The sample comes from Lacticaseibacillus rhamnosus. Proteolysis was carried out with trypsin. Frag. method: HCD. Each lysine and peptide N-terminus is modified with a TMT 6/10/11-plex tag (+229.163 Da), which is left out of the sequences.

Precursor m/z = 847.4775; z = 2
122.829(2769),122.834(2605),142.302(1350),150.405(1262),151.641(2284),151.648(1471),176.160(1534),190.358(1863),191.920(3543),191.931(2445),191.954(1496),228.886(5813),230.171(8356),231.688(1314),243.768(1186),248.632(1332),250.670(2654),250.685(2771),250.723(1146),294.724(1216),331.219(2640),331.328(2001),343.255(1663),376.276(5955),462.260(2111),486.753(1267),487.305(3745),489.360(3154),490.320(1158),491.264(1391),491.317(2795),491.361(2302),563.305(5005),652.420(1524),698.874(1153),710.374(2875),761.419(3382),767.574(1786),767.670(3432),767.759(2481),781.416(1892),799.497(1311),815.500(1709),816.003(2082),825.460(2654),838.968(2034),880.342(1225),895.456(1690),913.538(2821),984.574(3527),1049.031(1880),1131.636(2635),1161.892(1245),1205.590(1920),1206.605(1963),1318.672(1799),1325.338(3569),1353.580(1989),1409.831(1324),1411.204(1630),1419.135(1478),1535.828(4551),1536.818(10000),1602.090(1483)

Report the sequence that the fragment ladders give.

The precursor has m/z 847.4775 and charge 2+, which gives a neutral mass of 1692.940 Da.

y ladder (C-terminus first), start = water + proton (19.018):
y1 376.276: +357.258 = K(+229.16)
y2 489.360: +113.084 = L/I
y3 652.420: +163.060 = Y
y4 799.497: +147.077 = F
y5 913.538: +114.041 = N
y6 984.574: +71.036 = A
y7 1131.636: +147.062 = F
From the final y ion to the full peptide (MH+): 562.31 = a mass that would fit F + W, after taking off the terminal +229.16

Take a proton (1.007) as the start and read the b series from the N-terminus:
b1 331.219: +330.212 = T with the terminal +229.16
b2 462.260: +131.041 = M
b3 563.305: +101.045 = T
b4 710.374: +147.069 = F
b5 781.416: +71.042 = A
b6 895.456: +114.040 = N
b8 1205.590: +310.134 = a mass that would fit F + Y
b9 1318.672: +113.082 = L/I
Mass difference, last b ion to MH+ minus H2O: 357.27 = K(+229.16)

Result: TMTFANFYLK, 1692.931 Da (calculated). Note that the steps do not separate L from I.

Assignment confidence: high
Fragment matches: 230.17 is intact tag; 331.22 is b1; 376.28 is y1; 462.26 is b2; 489.36 is y2; 563.31 is b3; 652.42 is y3; 710.37 is b4; 781.42 is b5; 799.50 is y4; 838.97 is precursor-NH3^2+; 895.46 is b6; 913.54 is y5; 984.57 is y6; 1131.64 is y7; 1205.59 is b8; 1318.67 is b9